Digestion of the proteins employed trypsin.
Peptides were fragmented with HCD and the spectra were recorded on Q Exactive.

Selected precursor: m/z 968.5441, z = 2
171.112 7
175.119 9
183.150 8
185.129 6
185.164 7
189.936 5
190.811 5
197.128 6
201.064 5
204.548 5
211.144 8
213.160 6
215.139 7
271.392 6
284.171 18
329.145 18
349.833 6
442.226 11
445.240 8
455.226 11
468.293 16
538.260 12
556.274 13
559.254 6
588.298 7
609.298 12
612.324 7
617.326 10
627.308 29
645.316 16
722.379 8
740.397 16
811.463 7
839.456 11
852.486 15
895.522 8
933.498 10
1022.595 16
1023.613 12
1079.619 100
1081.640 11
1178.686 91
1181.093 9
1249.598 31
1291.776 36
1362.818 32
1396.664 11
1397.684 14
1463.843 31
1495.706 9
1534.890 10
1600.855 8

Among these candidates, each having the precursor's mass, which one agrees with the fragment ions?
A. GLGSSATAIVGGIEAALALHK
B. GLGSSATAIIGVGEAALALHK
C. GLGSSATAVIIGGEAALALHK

GLGSSATAIVGGIEAALALHK, candidate A.

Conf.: 99%
Matched peaks:
  171.112 b2
  185.129 int AI
  185.164 int IV-CO
  213.160 int IV
  284.171 y2
  455.226 b6-H2O
  468.293 y4
  556.274 b7-H2O
  617.326 a8
  627.308 b8-H2O
  645.316 b8
  740.397 b9-H2O
  811.463 y17++
  839.456 b10-H2O
  852.486 y8
  1022.595 y10
  1079.619 y11
  1178.686 y12
  1291.776 y13
  1362.818 y14
  1463.843 y15
  1534.890 y16